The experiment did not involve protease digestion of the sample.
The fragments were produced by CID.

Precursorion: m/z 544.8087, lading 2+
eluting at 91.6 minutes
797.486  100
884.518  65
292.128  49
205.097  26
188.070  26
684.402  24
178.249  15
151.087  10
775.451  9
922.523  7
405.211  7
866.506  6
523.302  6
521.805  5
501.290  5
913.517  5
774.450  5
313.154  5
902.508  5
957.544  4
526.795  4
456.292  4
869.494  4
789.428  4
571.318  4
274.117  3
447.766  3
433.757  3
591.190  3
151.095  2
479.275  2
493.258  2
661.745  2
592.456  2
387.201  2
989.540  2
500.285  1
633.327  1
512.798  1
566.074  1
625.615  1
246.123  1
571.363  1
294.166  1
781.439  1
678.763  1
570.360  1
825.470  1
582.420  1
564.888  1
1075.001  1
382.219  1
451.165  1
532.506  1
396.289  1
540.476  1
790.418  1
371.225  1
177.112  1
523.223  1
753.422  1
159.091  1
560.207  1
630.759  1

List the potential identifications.
  VSIRDILSW, probability 0.99

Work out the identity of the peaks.
159.09 (Imm-W), 205.10 (y1), 274.12 (y2-H2O), 292.13 (y2), 387.20 (y3-H2O), 405.21 (y3), 433.76 (b8-H2O^2), 456.29 (b4), 500.29 (y4-H2O), 571.32 (b5), 633.33 (y5), 684.40 (b6), 789.43 (y6), 797.49 (b7), 866.51 (b8-H2O), 884.52 (b8), 902.51 (y7), 989.54 (y8)